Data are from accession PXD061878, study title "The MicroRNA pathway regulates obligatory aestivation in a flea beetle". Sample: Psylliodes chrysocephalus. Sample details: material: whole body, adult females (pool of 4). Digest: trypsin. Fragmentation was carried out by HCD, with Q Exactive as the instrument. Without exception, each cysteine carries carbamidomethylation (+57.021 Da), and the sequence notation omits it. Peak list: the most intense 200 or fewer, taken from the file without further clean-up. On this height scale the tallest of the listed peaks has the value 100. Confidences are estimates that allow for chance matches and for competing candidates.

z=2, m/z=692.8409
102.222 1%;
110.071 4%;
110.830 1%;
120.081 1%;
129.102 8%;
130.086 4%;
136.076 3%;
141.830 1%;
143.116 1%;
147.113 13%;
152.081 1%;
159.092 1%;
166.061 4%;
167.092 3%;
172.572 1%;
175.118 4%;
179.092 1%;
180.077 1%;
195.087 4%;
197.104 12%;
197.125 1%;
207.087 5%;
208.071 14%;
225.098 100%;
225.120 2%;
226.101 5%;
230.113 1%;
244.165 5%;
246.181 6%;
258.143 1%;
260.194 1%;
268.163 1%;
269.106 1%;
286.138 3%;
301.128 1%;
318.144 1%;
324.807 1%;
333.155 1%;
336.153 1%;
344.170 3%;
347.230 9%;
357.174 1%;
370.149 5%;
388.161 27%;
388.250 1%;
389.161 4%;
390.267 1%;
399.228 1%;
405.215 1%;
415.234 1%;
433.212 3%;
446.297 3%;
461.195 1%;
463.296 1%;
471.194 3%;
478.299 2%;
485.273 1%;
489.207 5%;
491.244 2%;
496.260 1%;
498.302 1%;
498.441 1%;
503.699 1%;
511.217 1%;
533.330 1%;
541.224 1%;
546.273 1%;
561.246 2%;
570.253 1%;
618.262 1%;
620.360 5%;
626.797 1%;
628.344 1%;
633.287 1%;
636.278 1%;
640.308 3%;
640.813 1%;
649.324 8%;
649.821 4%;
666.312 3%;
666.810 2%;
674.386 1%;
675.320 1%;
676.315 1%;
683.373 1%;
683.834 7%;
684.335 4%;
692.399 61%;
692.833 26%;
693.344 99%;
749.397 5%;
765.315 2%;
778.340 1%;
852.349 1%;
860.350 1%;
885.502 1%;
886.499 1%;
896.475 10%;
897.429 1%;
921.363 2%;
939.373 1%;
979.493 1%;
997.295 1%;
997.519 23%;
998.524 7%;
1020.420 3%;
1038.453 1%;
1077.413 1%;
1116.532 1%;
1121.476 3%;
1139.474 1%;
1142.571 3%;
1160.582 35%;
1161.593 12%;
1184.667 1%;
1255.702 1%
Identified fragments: 147.113: y1 +K; 246.181: y2 +V; 347.230: y3 +T; 446.297: y4 +V; 533.330: y5 +S; 620.360: y6 +S; 749.397: y7 +E; 896.475: y8 +F; 997.519: y9 +T; 1160.582: y10 +Y; 649.324: y11^2 +H; 225.098: b2 +SH; 388.161: b3 +Y; 489.207: b4 +T; 636.278: b5 +F; 765.315: b6 +E; 852.349: b7 +S; 1038.453: b9 +SV; 570.253: b10^2 +T; 129.102: y1-H2O; 130.086: y1-NH3; 1142.571: y10-H2O; 207.087: b2-H2O; 370.149: b3-H2O; 471.194: b4-H2O; 618.262: b5-H2O; 561.246: b10-H2O^2; 197.104: a2; 683.834: parent-H2O^2; 301.128: internal HY; 110.071: H immonium; 120.081: F immonium; 136.076: Y immonium; 226.101: b2 13C; 389.161: b3 13C; 649.821: y11^2 13C; 684.335: parent-H2O^2 13C; 998.524: y9 13C; 1161.593: y10 13C
Putative IDs:
1) SHYTFESSVTVK (prob. 99%)
PTMs: none; Formula: C62H93N15O21; Precursor error: +0.1 ppm; Explained intensity: 53%; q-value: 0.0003; From protein: Apolipophorin (PSYICH_LOCUS3168, A0A9P0CET2); Residues: 2259-2270; Protein's organism: Psylliodes chrysocephalus; Observed mass: 1383.667 Da